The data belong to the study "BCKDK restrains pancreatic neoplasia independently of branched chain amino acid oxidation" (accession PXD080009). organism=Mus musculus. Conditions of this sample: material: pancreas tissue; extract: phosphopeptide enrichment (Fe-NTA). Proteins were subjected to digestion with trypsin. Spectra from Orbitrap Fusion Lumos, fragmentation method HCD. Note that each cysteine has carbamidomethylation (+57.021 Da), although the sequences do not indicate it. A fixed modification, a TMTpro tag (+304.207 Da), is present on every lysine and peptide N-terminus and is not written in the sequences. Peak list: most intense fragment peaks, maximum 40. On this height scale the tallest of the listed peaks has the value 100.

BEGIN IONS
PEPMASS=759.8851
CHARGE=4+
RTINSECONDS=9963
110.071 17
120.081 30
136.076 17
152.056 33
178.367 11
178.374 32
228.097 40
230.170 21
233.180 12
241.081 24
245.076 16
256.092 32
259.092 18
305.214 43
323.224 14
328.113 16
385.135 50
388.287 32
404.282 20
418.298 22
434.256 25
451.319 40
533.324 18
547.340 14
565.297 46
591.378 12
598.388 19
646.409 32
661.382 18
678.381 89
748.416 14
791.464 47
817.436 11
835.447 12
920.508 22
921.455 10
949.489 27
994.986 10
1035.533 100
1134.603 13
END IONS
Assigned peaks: 451.319 y1, 598.388 y2, 921.455 y12^2+, 994.986 y13^2+, 418.298 b1, 547.340 b2, 661.382 b4, 748.416 b5, 835.447 b6, 949.489 b7, 817.436 b6-H2O, 120.081 imm(F), 305.214 tag ion
Top hit: IEGGSSNVFSMFEQTQIQEFK with a sodium ion in place of a proton (+21.982 Da) (unlocalised), 90%
Precursor neutral mass: 3035.511 Da